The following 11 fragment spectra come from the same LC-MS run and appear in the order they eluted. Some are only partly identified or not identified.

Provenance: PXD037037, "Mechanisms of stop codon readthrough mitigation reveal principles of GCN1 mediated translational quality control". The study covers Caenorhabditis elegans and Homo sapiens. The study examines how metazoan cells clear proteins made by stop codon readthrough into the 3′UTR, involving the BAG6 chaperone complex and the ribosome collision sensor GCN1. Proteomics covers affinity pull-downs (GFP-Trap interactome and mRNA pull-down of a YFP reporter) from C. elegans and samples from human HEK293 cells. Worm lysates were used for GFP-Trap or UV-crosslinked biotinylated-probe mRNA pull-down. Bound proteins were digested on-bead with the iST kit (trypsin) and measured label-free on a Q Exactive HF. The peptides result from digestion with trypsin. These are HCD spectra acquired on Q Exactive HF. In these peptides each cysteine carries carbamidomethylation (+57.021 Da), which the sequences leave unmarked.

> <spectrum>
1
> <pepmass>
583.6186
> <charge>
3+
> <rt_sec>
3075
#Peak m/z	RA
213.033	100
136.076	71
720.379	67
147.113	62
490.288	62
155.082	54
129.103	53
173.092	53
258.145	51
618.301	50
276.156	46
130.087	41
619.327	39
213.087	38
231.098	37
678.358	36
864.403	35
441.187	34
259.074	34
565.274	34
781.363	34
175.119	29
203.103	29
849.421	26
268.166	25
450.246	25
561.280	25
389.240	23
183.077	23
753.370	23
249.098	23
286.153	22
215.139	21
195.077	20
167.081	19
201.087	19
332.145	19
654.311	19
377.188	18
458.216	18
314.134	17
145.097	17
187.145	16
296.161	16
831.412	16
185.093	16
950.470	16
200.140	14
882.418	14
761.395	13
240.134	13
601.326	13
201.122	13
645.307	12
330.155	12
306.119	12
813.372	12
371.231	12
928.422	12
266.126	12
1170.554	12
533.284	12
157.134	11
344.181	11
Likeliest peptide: EAIQHGYTETETLEK
Confidence in the match: almost certain, 99%
PTMs: none
Calculated mass: 1747.8265 Da
Matched intensity: 62%
What each peak is: y1 (147.113) | y2 (276.156) | y3 (389.240) | y4 (490.288) | y5 (619.327) | y6 (720.379) | y7 (849.421) | y8 (950.470) | y10 (1170.554) | y11++ (654.311) | b2 (201.087) | y1-H2O (129.103) | y1-NH3 (130.087) | y2-H2O (258.145) | y3-H2O (371.231) | y5-H2O (601.326) | y7-H2O (831.412) | y11-H2O++ (645.307) | b2-H2O (183.077) | b3-H2O (296.161) | b5-H2O (561.280) | b6-H2O (618.301) | b7-H2O (781.363) | b8-H2O (882.418) | a2 (173.092) | TL-CO internal (187.145) | TE-CO internal (203.103) | TE-H2O internal (213.087) | TL internal (215.139) | TE internal (231.098) | QH internal (266.126) | TET-H2O internal (314.134) | TET internal (332.145) | ETL internal (344.181) | AIQH internal (450.246) | immonium Y (136.076)

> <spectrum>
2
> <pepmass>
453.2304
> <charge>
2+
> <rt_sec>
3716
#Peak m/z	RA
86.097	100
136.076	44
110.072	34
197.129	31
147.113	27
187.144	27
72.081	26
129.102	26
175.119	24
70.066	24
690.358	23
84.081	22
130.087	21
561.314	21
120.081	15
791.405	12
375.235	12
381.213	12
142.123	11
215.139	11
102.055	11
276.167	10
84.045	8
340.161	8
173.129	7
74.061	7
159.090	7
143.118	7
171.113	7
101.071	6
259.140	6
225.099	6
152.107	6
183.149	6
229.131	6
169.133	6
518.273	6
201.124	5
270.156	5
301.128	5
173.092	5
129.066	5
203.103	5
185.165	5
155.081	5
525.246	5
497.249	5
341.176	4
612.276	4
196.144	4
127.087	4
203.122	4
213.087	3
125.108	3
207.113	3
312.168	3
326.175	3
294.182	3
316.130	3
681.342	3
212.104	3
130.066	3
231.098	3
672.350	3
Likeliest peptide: [Gln->pyro-Glu]-QIYHSFK
Confidence in the match: almost certain, 99%
PTMs: cyclisation to pyroglutamate on the N-terminus
Calculated mass: 904.4443 Da
Matched intensity: 52%
What each peak is: y1 (147.113) | y2 (294.182) | y3 (381.213) | y4 (518.273) | y5 (681.342) | y5++ (341.176) | b4 (525.246) | b5 (612.276) | y1-H2O (129.102) | y1-NH3 (130.087) | b2-H2O (207.113) | a1 (84.045) | a2 (197.129) | a4 (497.249) | HS internal (225.099) | YH internal (301.128) | immonium K-NH3 (84.081) | immonium L/I (86.097) | immonium Q (101.071) | immonium H (110.072) | immonium F (120.081) | immonium Y (136.076)

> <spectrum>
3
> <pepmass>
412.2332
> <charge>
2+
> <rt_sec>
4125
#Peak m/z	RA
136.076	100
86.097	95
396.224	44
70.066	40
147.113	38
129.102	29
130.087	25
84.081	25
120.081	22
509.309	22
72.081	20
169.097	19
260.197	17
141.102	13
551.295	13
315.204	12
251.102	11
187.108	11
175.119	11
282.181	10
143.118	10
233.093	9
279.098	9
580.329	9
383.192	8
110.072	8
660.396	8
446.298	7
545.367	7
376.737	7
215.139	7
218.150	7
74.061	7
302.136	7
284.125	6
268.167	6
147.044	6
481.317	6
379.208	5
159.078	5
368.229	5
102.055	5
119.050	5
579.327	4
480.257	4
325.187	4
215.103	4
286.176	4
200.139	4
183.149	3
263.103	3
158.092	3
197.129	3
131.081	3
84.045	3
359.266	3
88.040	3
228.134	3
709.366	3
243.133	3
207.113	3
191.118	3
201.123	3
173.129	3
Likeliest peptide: YDVSVLK
Confidence in the match: almost certain, 99%
PTMs: none
Calculated mass: 822.4487 Da
Matched intensity: 58%
What each peak is: y1 (147.113) | y2 (260.197) | y3 (359.266) | y4 (446.298) | y5 (545.367) | y6 (660.396) | b2 (279.098) | y1-H2O (129.102) | y1-NH3 (130.087) | y4-NH3++ (215.139) | a2 (251.102) | VS-H2O internal (169.097) | VS internal (187.108) | DV internal (215.103) | VSV-H2O internal (268.167) | DVS-H2O internal (284.125) | VSV internal (286.176) | DVS internal (302.136) | immonium V (72.081) | immonium K-NH3 (84.081) | immonium L/I (86.097) | immonium D (88.040) | immonium Y (136.076)

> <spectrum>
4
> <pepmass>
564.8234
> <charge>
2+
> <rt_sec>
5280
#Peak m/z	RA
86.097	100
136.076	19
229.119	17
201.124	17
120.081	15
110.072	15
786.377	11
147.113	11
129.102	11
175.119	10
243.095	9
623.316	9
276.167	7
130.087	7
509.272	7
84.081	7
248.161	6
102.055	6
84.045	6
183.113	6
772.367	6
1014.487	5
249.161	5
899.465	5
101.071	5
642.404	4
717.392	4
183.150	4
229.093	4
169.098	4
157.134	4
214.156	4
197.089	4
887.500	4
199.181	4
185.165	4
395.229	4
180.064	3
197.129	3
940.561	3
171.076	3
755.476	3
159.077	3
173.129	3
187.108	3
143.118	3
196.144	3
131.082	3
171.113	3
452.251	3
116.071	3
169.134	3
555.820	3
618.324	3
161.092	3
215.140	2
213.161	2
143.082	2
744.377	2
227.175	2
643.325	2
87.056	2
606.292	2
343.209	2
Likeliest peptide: STGGALSLVAPR
Confidence in the match: more likely than not, 70%
What each peak is: y1 (175.119) | y3 (343.209) | y6 (642.404) | y7 (755.476) | y10 (940.561) | b2-H2O (171.076) | a2 (161.092) | prec-H2O++ (555.820) | immonium L/I (86.097)

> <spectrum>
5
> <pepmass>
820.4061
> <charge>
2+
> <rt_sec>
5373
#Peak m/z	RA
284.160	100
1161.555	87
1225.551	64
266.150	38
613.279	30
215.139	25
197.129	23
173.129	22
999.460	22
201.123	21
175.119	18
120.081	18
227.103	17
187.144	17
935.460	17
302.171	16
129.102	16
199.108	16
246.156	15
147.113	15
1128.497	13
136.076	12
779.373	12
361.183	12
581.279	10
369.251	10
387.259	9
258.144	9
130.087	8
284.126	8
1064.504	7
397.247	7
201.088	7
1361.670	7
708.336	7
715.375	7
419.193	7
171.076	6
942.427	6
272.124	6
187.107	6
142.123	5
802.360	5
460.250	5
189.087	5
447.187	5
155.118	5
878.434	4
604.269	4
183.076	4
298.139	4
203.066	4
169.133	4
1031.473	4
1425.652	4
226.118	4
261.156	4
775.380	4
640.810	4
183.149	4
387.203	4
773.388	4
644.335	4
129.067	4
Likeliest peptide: ITSLPEGYATM[Oxidation]VGER
Confidence in the match: almost certain, 99%
PTMs: oxidation on M11
Calculated mass: 1638.7923 Da
Matched intensity: 74%
What each peak is: y1 (175.119) | y3 (361.183) | y4 (460.250) | y6 (708.336) | y7 (779.373) | y8 (942.427) | y9 (999.460) | y10 (1128.497) | y11 (1225.551) | y11++ (613.279) | b2 (215.139) | b3 (302.171) | y6-CH4SO (644.335) | y7-CH4SO (715.375) | y8-CH4SO (878.434) | y9-CH4SO (935.460) | y10-CH4SO (1064.504) | y11-CH4SO (1161.555) | y11-CH4SO++ (581.279) | y11-H2O++ (604.269) | y13-CH4SO (1361.670) | b2-H2O (197.129) | b3-H2O (284.160) | b4-H2O (397.247) | a2 (187.144) | TS-H2O internal (171.076) | SL-CO internal (173.129) | TS internal (189.087) | PE-CO internal (199.108) | SL internal (201.123) | PE internal (227.103) | PEG internal (284.126) | ATM[Oxidation]V internal (419.193) | PEGY internal (447.187) | immonium Y (136.076)

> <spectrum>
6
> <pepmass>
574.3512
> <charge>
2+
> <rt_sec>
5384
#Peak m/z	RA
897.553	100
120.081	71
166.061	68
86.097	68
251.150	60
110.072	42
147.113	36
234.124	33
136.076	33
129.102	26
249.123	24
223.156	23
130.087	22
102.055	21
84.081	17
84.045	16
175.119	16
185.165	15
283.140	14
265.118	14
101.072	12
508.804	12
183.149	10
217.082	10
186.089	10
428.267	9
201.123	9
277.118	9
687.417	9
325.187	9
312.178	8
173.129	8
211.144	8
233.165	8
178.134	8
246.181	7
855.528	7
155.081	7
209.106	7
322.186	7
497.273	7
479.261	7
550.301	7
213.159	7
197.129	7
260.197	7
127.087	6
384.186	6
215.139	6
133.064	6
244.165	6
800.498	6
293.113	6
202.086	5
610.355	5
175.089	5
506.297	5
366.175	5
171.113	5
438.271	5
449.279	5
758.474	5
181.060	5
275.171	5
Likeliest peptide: IHPINLLTAR
Confidence in the match: highly likely, 90%
PTMs: none
Calculated mass: 1146.6873 Da
Matched intensity: 34%
What each peak is: y1 (175.119) | y6 (687.417) | y7 (800.498) | y8 (897.553) | y8++ (449.279) | b2 (251.150) | y9-H2O++ (508.804) | a2 (223.156) | PIN internal (325.187) | PINL internal (438.271) | immonium L/I (86.097) | immonium H (110.072)

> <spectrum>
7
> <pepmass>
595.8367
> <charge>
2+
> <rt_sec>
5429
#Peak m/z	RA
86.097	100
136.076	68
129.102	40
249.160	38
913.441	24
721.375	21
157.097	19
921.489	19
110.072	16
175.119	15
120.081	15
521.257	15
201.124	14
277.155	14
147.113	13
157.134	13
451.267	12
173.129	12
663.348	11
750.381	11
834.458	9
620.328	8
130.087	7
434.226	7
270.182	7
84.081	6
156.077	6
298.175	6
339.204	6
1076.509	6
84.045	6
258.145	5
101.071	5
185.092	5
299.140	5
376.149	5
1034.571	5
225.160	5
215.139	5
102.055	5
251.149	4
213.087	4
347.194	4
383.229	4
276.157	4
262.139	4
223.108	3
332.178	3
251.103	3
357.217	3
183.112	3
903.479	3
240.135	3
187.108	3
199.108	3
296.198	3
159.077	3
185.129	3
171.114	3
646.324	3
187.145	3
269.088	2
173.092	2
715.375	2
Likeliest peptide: GVLSLTVSSAEK
Confidence in the match: almost certain, 99%
PTMs: none
Calculated mass: 1189.6554 Da
Matched intensity: 52%
What each peak is: y1 (147.113) | y2 (276.157) | y3 (347.194) | y4 (434.226) | y5 (521.257) | y6 (620.328) | y7 (721.375) | y8 (834.458) | y9 (921.489) | y10 (1034.571) | b2 (157.097) | b3 (270.182) | b4 (357.217) | y1-NH3 (130.087) | y2-H2O (258.145) | y9-H2O (903.479) | b4-H2O (339.204) | a2 (129.102) | SA internal (159.077) | LS-CO internal (173.129) | LS-H2O internal (183.112) | VS internal (187.108) | LT-CO internal (187.145) | LS internal (201.124) | LT internal (215.139) | immonium E-H2O (84.045) | immonium K-NH3 (84.081) | immonium L/I (86.097) | immonium E (102.055)

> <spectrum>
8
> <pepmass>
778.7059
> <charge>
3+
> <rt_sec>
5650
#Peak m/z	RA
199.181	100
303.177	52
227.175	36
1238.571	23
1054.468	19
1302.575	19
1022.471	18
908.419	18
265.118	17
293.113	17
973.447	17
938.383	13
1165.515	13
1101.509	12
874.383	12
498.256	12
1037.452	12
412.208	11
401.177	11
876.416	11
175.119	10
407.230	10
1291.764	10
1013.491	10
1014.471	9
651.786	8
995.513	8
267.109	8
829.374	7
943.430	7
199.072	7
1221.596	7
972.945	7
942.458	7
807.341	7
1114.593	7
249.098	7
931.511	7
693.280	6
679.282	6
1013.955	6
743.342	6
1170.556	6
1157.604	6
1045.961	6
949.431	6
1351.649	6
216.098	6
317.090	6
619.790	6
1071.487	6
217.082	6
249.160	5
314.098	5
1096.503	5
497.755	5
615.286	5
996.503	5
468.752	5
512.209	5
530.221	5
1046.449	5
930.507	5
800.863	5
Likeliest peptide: LIYESQNAIHQVMQNM[Oxidation]DQR
Confidence in the match: almost certain, 99%
PTMs: oxidation on M16
Calculated mass: 2333.0892 Da
Matched intensity: 71%
What each peak is: y1 (175.119) | y2 (303.177) | y5 (679.282) | y6 (807.341) | y7 (938.383) | y8 (1037.452) | y9 (1165.515) | y10 (1302.575) | y10++ (651.786) | y13++ (800.863) | y15++ (908.419) | y16++ (972.945) | y17++ (1054.468) | b2 (227.175) | y3-NH3 (401.177) | y5-CH4SO (615.286) | y6-CH4SO (743.342) | y7-CH4SO (874.383) | y8-CH4SO (973.447) | y9-CH4SO (1101.509) | y10-CH4SO (1238.571) | y10-CH4SO++ (619.790) | y11-CH4SO (1351.649) | y15-CH4SO++ (876.416) | y17-CH4SO++ (1022.471) | y17-NH3++ (1045.961) | b18-H2O++ (1071.487) | a2 (199.181) | ES-H2O internal (199.072) | SQ internal (216.098) | ES internal (217.082) | YE-CO internal (265.118) | YE internal (293.113)
Apparently also in the isolation window: ASASNLAISGYDPYK/2 at m/z 778.89, with y3 (407.230) | y7 (829.374) | y8 (942.458) | y9 (1013.491)

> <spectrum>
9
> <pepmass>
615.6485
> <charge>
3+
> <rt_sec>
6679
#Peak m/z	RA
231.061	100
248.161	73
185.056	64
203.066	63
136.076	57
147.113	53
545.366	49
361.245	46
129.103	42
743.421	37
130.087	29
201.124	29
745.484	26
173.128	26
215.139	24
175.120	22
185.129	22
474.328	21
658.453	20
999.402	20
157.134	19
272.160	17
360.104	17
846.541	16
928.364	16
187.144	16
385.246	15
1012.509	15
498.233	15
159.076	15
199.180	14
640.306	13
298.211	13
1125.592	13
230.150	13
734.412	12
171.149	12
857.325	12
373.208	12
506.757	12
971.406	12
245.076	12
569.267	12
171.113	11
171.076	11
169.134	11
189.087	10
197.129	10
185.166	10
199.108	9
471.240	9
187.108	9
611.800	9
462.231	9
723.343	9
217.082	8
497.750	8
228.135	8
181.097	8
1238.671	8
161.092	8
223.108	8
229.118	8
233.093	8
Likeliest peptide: DDEPERDAATSLAIITK
Confidence in the match: almost certain, 99%
PTMs: none
Calculated mass: 1843.9163 Da
Matched intensity: 71%
What each peak is: y1 (147.113) | y2 (248.161) | y3 (361.245) | y4 (474.328) | y5 (545.366) | y6 (658.453) | y7 (745.484) | y14++ (743.421) | b2 (231.061) | b3 (360.104) | b7 (857.325) | b8 (928.364) | b9 (999.402) | y1-H2O (129.103) | y1-NH3 (130.087) | y2-H2O (230.150) | y14-H2O++ (734.412) | a2 (203.066) | a9 (971.406) | LA-CO internal (157.134) | TS-CO internal (161.092) | TS-H2O internal (171.076) | SL-CO internal (173.128) | LA internal (185.129) | IT-CO internal (187.144) | TS internal (189.087) | IT-H2O internal (197.129) | SL internal (201.124) | IT internal (215.139) | DE-CO internal (217.082) | DE internal (245.076) | SLA internal (272.160) | LAI internal (298.211) | ATSL internal (373.208) | SLAI internal (385.246) | PERD internal (498.233) | PERDA internal (569.267) | PERDAA internal (640.306)

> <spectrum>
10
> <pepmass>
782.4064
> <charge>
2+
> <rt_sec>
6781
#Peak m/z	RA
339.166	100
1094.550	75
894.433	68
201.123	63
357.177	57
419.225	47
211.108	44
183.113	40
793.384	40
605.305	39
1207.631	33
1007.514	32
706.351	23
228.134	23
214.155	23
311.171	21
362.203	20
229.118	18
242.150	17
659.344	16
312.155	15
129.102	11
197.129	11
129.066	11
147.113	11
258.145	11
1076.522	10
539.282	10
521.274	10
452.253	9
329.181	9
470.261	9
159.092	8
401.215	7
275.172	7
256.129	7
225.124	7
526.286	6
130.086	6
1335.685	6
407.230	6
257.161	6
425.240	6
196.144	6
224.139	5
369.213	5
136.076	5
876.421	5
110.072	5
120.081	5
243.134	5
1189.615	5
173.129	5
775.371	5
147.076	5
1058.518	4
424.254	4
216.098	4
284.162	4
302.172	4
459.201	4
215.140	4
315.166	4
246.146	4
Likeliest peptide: EVQLSLTSTWGSQK
Confidence in the match: almost certain, 99%
PTMs: none
Calculated mass: 1562.7940 Da
Matched intensity: 82%
What each peak is: y1 (147.113) | y2 (275.172) | y3 (362.203) | y4 (419.225) | y5 (605.305) | y6 (706.351) | y7 (793.384) | y8 (894.433) | y9 (1007.514) | y10 (1094.550) | y11 (1207.631) | y12 (1335.685) | b2 (229.118) | b3 (357.177) | b4 (470.261) | y1-H2O (129.102) | y1-NH3 (130.086) | y2-H2O (257.161) | y2-NH3 (258.145) | y4-H2O (401.215) | y7-H2O (775.371) | y8-H2O (876.421) | y11-H2O (1189.615) | y12-H2O++ (659.344) | b2-H2O (211.108) | b3-H2O (339.166) | b4-H2O (452.253) | b5-H2O (539.282) | a2 (201.123) | a3 (329.181) | LT-H2O internal (197.129) | QL-CO internal (214.155) | LT internal (215.140) | SQ internal (216.098) | VQ internal (228.134) | QL internal (242.150) | SLT-H2O internal (284.162) | SLT internal (302.172) | WGSQ internal (459.201) | immonium W (159.092)

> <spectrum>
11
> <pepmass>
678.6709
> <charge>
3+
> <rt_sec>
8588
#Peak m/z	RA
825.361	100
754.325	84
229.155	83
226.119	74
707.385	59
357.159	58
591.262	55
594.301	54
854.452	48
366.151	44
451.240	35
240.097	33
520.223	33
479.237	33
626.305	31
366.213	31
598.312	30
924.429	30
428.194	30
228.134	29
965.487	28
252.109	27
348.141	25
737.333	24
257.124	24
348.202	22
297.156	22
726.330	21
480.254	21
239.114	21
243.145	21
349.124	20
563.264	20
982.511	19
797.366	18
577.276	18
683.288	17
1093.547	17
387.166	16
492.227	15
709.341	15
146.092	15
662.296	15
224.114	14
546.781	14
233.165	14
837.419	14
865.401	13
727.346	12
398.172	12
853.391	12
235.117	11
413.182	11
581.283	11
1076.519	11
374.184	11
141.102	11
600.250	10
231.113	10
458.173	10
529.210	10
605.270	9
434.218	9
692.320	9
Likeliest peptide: APQMYYAVQQFLNNHPL
Confidence in the match: almost certain, 99%
PTMs: none
Calculated mass: 2032.9829 Da
Matched intensity: 71%
What each peak is: y2 (229.155) | y3 (366.213) | y4 (480.254) | y5 (594.301) | y6 (707.385) | y7 (854.452) | y8 (982.511) | b3 (297.156) | b4 (428.194) | b5 (591.262) | b6 (754.325) | b7 (825.361) | b8 (924.429) | y3-H2O (348.202) | y5-NH3 (577.276) | y7-NH3 (837.419) | y8-NH3 (965.487) | y9-NH3 (1093.547) | a2 (141.102) | a5 (563.264) | a6 (726.330) | a7 (797.366) | NH-CO internal (224.114) | PQ internal (226.119) | VQ internal (228.134) | NH internal (252.109) | QQ internal (257.124) | PQM internal (357.159) | NNH internal (366.151) | YYA internal (398.172) | MYY internal (458.173) | LNNH internal (479.237) | PQMY internal (520.223) | MYYA internal (529.210) | PQMYY internal (683.288)